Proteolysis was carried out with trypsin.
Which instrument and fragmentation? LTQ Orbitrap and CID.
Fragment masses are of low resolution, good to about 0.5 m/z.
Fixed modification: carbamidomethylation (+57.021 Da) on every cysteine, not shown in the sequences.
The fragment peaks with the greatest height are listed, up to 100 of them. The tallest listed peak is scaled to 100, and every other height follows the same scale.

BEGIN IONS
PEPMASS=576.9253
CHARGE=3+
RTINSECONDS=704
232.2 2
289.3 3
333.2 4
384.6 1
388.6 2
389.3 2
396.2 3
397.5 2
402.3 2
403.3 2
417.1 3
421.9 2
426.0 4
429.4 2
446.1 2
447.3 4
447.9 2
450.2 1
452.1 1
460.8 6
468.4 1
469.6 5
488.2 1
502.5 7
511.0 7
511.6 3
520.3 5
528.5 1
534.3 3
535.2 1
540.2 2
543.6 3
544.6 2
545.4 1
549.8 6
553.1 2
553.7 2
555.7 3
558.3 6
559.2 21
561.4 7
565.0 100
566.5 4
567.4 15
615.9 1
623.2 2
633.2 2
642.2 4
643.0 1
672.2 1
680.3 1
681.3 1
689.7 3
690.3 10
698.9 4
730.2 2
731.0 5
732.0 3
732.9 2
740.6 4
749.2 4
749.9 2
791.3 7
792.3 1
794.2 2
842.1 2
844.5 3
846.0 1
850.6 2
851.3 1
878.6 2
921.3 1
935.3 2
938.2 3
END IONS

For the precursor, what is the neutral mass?
The value is 1727.754 Da, the product of (m/z − 1.00728) and 3.

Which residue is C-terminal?
Arginine [R].

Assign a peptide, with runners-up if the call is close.
M(+15.99)KM(+15.99)EAGNGSTEDLTGR
Chance of being right: 0.99
Other possibilities: -

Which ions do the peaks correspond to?
y3	333.2
b9^2	469.6
b10^2	520.3
y5	561.4
b5	623.2
b12^2	642.2
y6	690.3
b13^2	698.9

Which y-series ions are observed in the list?
y3, y5 and y6.